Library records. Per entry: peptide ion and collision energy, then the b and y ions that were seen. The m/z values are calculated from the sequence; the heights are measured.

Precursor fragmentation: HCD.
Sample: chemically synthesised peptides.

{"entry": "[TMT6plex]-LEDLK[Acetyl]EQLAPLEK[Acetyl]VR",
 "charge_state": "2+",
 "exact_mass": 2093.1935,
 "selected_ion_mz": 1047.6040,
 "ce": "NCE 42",
 "peak_list": [[175.119, 35.0, "y1"], [274.187, 5.0, "y2"], [343.254, 30.0, "b1"], [444.293, 34.0, "y3"], [472.297, 25.0, "b2"], [564.311, 1.0, "b7^2"], [573.336, 5.0, "y4"], [587.324, 100.0, "b3"], [686.420, 1.0, "y5"], [700.408, 22.0, "b4"], [783.472, 22.0, "y6"], [854.509, 14.0, "y7"], [870.513, 24.0, "b5"], [967.594, 10.0, "y8"], [999.556, 21.0, "b6"], [1095.652, 11.0, "y9"], [1127.615, 18.0, "b7"], [1224.695, 8.0, "y10"], [1240.699, 7.0, "b8"], [1311.736, 4.0, "b9"], [1394.800, 6.0, "y11"], [1507.884, 12.0, "y12"], [1622.911, 4.0, "y13"], [1751.954, 3.0, "y14"]]}

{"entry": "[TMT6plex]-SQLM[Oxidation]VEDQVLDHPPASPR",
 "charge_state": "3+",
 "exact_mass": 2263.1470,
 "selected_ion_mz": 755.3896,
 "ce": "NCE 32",
 "peak_list": [[175.119, 6.0, "y1"], [264.150, 2.0, "y5^2"], [272.172, 11.0, "y2"], [312.677, 30.0, "y6^2"], [317.202, 3.0, "b1"], [359.204, 5.0, "y3"], [381.206, 21.0, "y7^2"], [438.720, 5.0, "y8^2"], [445.261, 7.0, "b2"], [495.262, 11.0, "y9^2"], [527.294, 23.0, "y5"], [544.796, 3.0, "y10^2"], [558.345, 11.0, "b3"], [608.825, 11.0, "y11^2"], [624.346, 100.0, "y6"], [666.339, 4.0, "y12^2"], [705.380, 19.0, "b4"], [730.860, 3.0, "y13^2"], [761.405, 31.0, "y7"], [804.449, 12.0, "b5"], [820.911, 15.0, "b12^2"], [876.432, 15.0, "y8"], [933.491, 8.0, "b6"], [989.516, 16.0, "y9"], [1048.518, 9.0, "b7"], [1088.585, 3.0, "y10"], [1176.577, 9.0, "b8"], [1275.645, 4.0, "b9"], [1503.756, 6.0, "b11"]]}

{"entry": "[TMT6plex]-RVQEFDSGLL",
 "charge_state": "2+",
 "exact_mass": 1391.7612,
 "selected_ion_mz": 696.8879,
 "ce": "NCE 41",
 "peak_list": [[132.102, 10.0, "y1"], [245.186, 6.0, "y2"], [386.271, 10.0, "b1"], [445.258, 9.0, "b5^2"], [485.340, 7.0, "b2"], [502.772, 100.0, "b6^2"], [546.288, 19.0, "b7^2"], [574.799, 35.0, "b8^2"], [613.398, 3.0, "b3"], [631.341, 3.0, "b9^2"], [742.441, 11.0, "b4"], [889.509, 4.0, "b5"], [1004.536, 42.0, "b6"], [1091.568, 14.0, "b7"], [1148.590, 38.0, "b8"]]}

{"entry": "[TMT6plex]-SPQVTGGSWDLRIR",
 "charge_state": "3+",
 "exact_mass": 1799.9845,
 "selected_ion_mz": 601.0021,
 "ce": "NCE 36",
 "peak_list": [[175.119, 33.0, "y1"], [222.656, 2.0, "y3^2"], [279.198, 100.0, "y4^2"], [288.203, 8.0, "y2"], [317.202, 32.0, "b1"], [336.711, 4.0, "y5^2"], [414.255, 1.0, "b2"], [429.751, 4.0, "y6^2"], [444.304, 2.0, "y3"], [473.267, 4.0, "y7^2"], [501.778, 4.0, "y8^2"], [530.288, 7.0, "y9^2"], [542.314, 54.0, "b3"], [557.388, 15.0, "y4"], [580.812, 9.0, "y10^2"], [630.346, 4.0, "y11^2"], [641.382, 25.0, "b4"], [672.415, 6.0, "y5"], [694.376, 3.0, "y12^2"], [742.430, 7.0, "b5"], [742.902, 36.0, "y13^2"], [757.402, 17.0, "b12^2"], [799.451, 5.0, "b6"], [813.944, 9.0, "b13^2"], [856.473, 5.0, "b7"], [858.494, 5.0, "y6"], [943.505, 7.0, "b8"], [945.526, 2.0, "y7"], [1002.548, 2.0, "y8"], [1059.569, 6.0, "y9"], [1160.617, 6.0, "y10"], [1244.611, 18.0, "b10"], [1259.686, 2.0, "y11"]]}

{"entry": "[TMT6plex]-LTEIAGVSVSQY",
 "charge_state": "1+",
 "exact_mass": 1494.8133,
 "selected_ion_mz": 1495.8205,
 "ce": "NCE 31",
 "peak_list": [[310.140, 1.0, "y2"], [343.254, 15.0, "b1"], [397.172, 2.0, "y3"], [444.302, 12.0, "b2"], [573.345, 81.0, "b3"], [583.272, 1.0, "y5"], [686.429, 73.0, "b4"], [757.466, 69.0, "b5"], [810.399, 1.0, "y8"], [814.487, 100.0, "b6"], [913.556, 88.0, "b7"], [1000.588, 63.0, "b8"], [1099.656, 17.0, "b9"], [1186.688, 19.0, "b10"], [1314.747, 10.0, "b11"]]}

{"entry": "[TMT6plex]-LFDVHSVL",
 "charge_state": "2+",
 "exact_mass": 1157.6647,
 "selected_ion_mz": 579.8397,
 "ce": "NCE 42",
 "peak_list": [[231.170, 1.0, "y2"], [343.254, 8.0, "b1"], [421.242, 9.0, "b5^2"], [464.758, 5.0, "b6^2"], [490.323, 5.0, "b2"], [605.350, 100.0, "b3"], [704.418, 43.0, "b4"]]}

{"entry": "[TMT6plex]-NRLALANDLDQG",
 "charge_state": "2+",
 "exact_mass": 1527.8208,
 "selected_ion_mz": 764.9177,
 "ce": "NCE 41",
 "peak_list": [[204.098, 3.0, "y2"], [344.213, 3.0, "b1"], [434.782, 10.0, "b6^2"], [491.803, 11.0, "b7^2"], [500.314, 15.0, "b2"], [549.317, 100.0, "b8^2"], [605.859, 4.0, "b9^2"], [663.372, 27.0, "b10^2"], [684.435, 5.0, "b4"], [797.519, 6.0, "b5"], [868.557, 4.0, "b6"], [982.600, 4.0, "b7"], [1097.626, 19.0, "b8"]]}

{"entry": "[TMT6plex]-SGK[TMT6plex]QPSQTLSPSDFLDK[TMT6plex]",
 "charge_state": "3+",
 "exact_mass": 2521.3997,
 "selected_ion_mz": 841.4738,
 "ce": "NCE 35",
 "peak_list": [[317.202, 7.0, "b1"], [366.244, 7.0, "b3^2"], [374.224, 2.0, "b2"], [376.276, 100.0, "y1"], [430.274, 36.0, "b4^2"], [478.800, 3.0, "b5^2"], [491.303, 39.0, "y2"], [522.316, 25.0, "b6^2"], [525.787, 14.0, "y7^2"], [569.303, 5.0, "y8^2"], [586.345, 64.0, "b7^2"], [604.387, 29.0, "y3"], [636.869, 100.0, "b8^2"], [693.411, 68.0, "b9^2"], [731.482, 10.0, "b3"], [736.927, 87.0, "b10^2"], [751.455, 47.0, "y4"], [785.454, 1.0, "b11^2"], [828.970, 3.0, "b12^2"], [832.441, 1.0, "y13^2"], [859.540, 26.0, "b4"], [866.482, 16.0, "y5"], [886.483, 25.0, "b13^2"], [896.470, 2.0, "y14^2"], [953.514, 20.0, "y6"], [960.017, 5.0, "b14^2"], [1016.559, 5.0, "b15^2"], [1043.625, 5.0, "b6"], [1050.567, 85.0, "y7"], [1074.073, 11.0, "b16^2"], [1075.099, 6.0, "y15^2"], [1103.610, 3.0, "y16^2"], [1137.599, 44.0, "y8"], [1171.684, 7.0, "b7"], [1250.683, 13.0, "y9"], [1272.731, 8.0, "b8"], [1351.731, 9.0, "y10"], [1385.815, 7.0, "b9"], [1472.847, 9.0, "b10"], [1479.789, 2.0, "y11"], [1566.821, 1.0, "y12"], [1663.874, 6.0, "y13"]]}

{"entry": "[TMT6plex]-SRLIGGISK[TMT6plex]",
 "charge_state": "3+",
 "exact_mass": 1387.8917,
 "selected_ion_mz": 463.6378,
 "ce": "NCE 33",
 "peak_list": [[232.158, 1.0, "y2^2"], [237.155, 4.0, "b2^2"], [293.697, 2.0, "b3^2"], [350.239, 1.0, "b4^2"], [376.276, 6.0, "y1"], [378.750, 2.0, "b5^2"], [407.261, 3.0, "b6^2"], [463.308, 100.0, "y2"], [507.319, 1.0, "b8^2"], [576.392, 2.0, "y3"], [633.413, 3.0, "y4"], [690.435, 9.0, "y5"], [803.519, 2.0, "y6"]]}

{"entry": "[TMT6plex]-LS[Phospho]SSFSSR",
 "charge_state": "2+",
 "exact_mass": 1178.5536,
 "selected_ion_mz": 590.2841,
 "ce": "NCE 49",
 "peak_list": [[175.119, 100.0, "y1"], [262.151, 21.0, "y2"], [349.183, 11.0, "y3"], [496.251, 12.0, "y4"], [510.253, 2.0, "b2"], [583.283, 11.0, "y5"], [670.315, 18.0, "y6"]]}

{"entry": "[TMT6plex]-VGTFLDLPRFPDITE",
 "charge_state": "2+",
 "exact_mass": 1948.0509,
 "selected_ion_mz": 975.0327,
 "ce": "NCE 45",
 "peak_list": [[148.060, 6.0, "y1"], [249.108, 10.0, "y2"], [329.239, 44.0, "b1"], [362.192, 2.0, "y3"], [386.260, 31.0, "b2"], [487.308, 42.0, "b3"], [574.272, 10.0, "y5"], [614.866, 2.0, "b9^2"], [634.376, 40.0, "b4"], [721.340, 4.0, "y6"], [747.460, 13.0, "b5"], [794.440, 4.0, "b12^2"], [862.487, 100.0, "b6"], [877.441, 2.0, "y7"], [974.494, 10.0, "y8"], [975.571, 12.0, "b7"], [1072.624, 1.0, "b8"], [1087.578, 22.0, "y9"], [1202.605, 2.0, "y10"], [1315.689, 1.0, "y11"]]}